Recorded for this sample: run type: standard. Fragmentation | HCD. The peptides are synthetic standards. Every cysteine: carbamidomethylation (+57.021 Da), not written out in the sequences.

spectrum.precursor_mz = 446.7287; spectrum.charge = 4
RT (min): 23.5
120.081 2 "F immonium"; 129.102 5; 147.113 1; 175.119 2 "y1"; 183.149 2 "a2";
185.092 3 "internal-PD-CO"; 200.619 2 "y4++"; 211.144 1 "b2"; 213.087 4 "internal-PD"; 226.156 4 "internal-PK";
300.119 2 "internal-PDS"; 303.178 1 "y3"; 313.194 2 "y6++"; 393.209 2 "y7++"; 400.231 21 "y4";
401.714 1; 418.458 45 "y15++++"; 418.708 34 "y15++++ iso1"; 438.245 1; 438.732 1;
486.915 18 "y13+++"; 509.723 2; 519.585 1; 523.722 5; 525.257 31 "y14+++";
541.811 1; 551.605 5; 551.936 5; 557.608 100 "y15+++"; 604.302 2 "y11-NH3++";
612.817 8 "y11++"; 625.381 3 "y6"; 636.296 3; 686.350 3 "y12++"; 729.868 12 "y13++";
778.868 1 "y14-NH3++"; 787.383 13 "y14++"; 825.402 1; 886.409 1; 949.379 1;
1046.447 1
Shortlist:
#1 LPDSFPRGECPKPGAR, very strong
Elemental formula: C77H122N24O23S
Monoisotopic mass: 1782.8835 Da
Error: +1.2 ppm
Explained intensity: 90%
Bond coverage: 10 of 15
Measured neutral mass: 1782.886 Da
Stretches of unproven order: P6-E9, P11-K12, G14-A15